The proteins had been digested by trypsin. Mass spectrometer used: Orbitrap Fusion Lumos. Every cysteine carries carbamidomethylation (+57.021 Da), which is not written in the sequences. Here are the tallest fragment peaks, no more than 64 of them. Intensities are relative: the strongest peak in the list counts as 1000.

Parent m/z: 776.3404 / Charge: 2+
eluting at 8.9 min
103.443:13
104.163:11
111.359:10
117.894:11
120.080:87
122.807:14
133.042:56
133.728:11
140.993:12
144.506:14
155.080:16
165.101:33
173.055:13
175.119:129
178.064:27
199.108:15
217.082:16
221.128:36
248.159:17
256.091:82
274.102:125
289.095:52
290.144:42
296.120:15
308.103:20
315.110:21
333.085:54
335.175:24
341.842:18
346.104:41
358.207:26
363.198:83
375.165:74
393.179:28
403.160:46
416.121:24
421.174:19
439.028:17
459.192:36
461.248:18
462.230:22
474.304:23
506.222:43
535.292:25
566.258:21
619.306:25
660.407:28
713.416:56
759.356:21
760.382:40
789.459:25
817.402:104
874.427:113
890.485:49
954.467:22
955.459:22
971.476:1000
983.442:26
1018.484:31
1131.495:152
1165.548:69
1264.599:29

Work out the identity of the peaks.
y9	971.476
y10	1131.495
y1	175.119
b3	274.102
y8	874.427
y7	817.402
Imm-F	120.080
b3-18	256.091
Imm-C(cam)	133.042
b4-18	403.160
y4	506.222
y2	290.144
a4	393.179
y5	619.306
y9-17	954.467
internal-CPG	315.110
y10^2+	566.258
b4	421.174
internal-PG	155.080
internal-DT	217.082
internal-PT	199.108
b2	173.055

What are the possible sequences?
GDTFCPGPTLSEDR (99%)

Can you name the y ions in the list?
y1, y2, y4, y5, y7, y8, y9 and y10.

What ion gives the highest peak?
m/z 971.476 = y9; the last 9 residues (PGPTLSEDR), charge 1+.